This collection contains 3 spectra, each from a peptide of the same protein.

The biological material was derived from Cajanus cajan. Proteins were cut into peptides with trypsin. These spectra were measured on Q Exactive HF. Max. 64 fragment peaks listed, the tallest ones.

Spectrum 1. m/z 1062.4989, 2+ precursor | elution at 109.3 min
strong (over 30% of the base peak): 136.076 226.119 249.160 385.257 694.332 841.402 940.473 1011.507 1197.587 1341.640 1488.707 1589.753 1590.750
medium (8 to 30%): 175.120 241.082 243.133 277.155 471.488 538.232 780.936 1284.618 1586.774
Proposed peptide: YIEETFGSWAVFRPQYM - 0.99
Explained peaks:
538.232 y4
694.332 y5
841.402 y6
940.473 y7
1011.507 y8
1197.587 y9
1284.618 y10
1341.640 y11
1488.707 y12
1589.753 y13
277.155 b2
1586.774 b13
249.160 a2
226.119 internal PQ
243.133 internal IE
136.076 immonium Y
1590.750 y13 isotope

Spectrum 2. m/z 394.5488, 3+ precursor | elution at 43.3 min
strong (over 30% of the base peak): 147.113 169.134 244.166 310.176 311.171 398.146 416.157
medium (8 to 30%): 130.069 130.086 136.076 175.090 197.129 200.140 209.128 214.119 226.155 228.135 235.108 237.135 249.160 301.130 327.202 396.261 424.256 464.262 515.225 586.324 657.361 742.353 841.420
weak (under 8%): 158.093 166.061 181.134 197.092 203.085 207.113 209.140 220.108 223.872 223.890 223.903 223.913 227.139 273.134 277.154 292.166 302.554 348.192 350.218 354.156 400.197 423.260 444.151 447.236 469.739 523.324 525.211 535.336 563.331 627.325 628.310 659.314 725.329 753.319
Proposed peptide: PVNIVHYDPK - 0.99
Explained peaks:
147.113 y1
244.166 y2
659.314 y5
197.129 b2
311.171 b3
424.256 b4
523.324 b5
469.739 b8 2+
130.086 y1-NH3
226.155 y2-H2O
227.139 y2-NH3
169.134 a2
396.261 a4
200.140 internal NI-CO
209.140 internal VH-CO
214.119 internal VN
228.135 internal NI
237.135 internal VH
273.134 internal HY-CO
301.130 internal HY
327.202 internal VNI
350.218 internal IVH
400.197 internal VHY
416.157 internal HYD
464.262 internal NIVH
515.225 internal VHYD
136.076 immonium Y

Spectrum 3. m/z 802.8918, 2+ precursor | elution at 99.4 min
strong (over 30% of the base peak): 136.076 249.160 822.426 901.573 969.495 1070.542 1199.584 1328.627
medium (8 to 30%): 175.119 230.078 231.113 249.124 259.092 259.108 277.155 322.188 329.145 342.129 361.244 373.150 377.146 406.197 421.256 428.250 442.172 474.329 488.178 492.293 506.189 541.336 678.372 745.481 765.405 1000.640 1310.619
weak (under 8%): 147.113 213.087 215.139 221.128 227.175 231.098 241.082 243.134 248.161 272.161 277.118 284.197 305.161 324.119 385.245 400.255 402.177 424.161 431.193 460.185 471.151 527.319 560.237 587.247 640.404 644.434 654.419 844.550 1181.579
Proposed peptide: YIEETFGSWAVFR - 0.99
Explained peaks:
175.119 y1
322.188 y2
421.256 y3
492.293 y4
678.372 y5
765.405 y6
822.426 y7
969.495 y8
1070.542 y9
1199.584 y10
1328.627 y11
277.155 b2
406.197 b3
305.161 y2-NH3
1181.579 y10-H2O
1310.619 y11-H2O
249.160 a2
213.087 internal ET-H2O
215.139 internal IE-CO
221.128 internal TF-CO
231.098 internal ET
231.113 internal TF-H2O
241.082 internal EE-H2O
243.134 internal IE
249.124 internal TF
259.092 internal EE
402.177 internal GSWA
136.076 immonium Y

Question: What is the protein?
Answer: NAD-dependent epimerase/dehydratase domain-containing protein (KK1_006846, A0A151U4L8).

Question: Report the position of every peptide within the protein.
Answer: YIEETFGSWAVFR (219-231), YIEETFGSWAVFRPQYM (219-235), PVNIVHYDPK (319-328).

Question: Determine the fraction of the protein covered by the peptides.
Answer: 27/403 residues (7%).